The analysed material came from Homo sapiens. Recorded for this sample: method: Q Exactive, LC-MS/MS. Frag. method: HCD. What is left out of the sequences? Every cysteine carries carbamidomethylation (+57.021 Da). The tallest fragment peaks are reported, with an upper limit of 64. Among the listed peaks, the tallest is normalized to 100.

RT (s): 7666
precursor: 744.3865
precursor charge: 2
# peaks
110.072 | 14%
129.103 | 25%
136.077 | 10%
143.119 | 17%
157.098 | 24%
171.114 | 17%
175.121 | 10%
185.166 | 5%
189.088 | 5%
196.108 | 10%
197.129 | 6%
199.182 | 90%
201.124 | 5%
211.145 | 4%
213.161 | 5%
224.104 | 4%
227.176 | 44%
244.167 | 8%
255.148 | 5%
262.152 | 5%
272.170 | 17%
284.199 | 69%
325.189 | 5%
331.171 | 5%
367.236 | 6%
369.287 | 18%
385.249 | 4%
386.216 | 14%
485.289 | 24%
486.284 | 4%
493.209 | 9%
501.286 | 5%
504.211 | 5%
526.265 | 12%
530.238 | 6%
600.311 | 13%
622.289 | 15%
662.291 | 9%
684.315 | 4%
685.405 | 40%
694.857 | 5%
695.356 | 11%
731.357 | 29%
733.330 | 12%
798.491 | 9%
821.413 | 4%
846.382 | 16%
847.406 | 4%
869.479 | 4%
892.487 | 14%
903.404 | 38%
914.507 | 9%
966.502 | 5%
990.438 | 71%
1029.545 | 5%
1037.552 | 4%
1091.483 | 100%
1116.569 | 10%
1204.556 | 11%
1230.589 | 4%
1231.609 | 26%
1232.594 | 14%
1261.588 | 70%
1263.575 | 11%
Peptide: LIGLTSGDMDVNPR
Reliability: almost certain, 99%
PTMs: none | Precursor mass error: +9.0 ppm | Matched intensity: 62% | Backbone bonds with an ion: 12 of 13 | Taxon: Homo sapiens | Precursor neutral mass: 1486.758 Da
Annotated peaks: int. IG-CO = 143.119, int. IG = 171.114, y1 = 175.121, int. TS = 189.088, a2 = 199.182, b2 = 227.176, y2-NH3 = 255.148, y2 = 272.170, b3 = 284.199, int. IGLT = 385.249, y3 = 386.216, y4 = 485.289, y5 = 600.311, y12-H2O 2+ = 622.289, y6 = 731.357, y7 = 846.382, y8 = 903.404, y9 = 990.438, y10 = 1091.483, y11 = 1204.556, y12 = 1261.588